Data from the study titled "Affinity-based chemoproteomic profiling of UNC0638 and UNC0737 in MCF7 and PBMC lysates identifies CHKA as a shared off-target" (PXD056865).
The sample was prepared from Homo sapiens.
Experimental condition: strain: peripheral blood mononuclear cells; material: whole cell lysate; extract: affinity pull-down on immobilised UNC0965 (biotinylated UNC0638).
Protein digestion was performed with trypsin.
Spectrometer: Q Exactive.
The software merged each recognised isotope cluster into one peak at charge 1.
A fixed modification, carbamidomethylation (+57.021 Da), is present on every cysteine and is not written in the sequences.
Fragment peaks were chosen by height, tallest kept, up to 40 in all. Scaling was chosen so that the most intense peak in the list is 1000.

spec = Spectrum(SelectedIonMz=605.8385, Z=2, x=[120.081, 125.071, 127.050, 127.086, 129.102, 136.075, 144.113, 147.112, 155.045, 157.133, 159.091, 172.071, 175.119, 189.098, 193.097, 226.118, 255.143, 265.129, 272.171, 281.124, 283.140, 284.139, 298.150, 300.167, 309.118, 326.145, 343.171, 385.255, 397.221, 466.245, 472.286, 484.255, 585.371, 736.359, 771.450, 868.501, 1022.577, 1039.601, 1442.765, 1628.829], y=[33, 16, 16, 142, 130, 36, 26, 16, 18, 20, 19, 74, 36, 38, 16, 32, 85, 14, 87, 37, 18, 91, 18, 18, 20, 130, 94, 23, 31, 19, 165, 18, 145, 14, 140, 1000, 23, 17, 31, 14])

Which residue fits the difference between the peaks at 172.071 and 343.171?
A residue mass of 171.101, that of lysine (K) with carbamylation, matches the observed gap of 171.100.

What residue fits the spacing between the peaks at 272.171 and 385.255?
The gap is 113.084, which matches leucine or isoleucine (L/I), residue mass 113.084.

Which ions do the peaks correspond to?
b2-NH3 (155.05), imm(W) (159.09), b2 (172.07), y1 (175.12), y2-NH3 (255.14), y2 (272.17), PW internal (284.14), b3-NH3 (326.15), b3 (343.17), y3 (385.26), PWI internal (397.22), y4 (472.29), PWIS internal (484.26), y5 (585.37), y6 (771.45), y7 (868.50), y8-NH3 (1022.58), y8 (1039.60)

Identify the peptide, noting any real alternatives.
GNK[Carbamyl]PWISLPR (90%)

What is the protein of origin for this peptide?
Small ribosomal subunit protein eS4, X isoform (RPS4X, P62701), residues 231 to 240 (other genes whose proteins hold it: 2).

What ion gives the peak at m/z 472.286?
Ion: y4. m/z: 472.286. Corresponds to the last 4 residues (SLPR), charge 1+.

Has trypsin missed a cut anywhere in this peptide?
None.

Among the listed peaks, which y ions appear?
y1, y2, y3, y4, y5, y6, y7 and y8.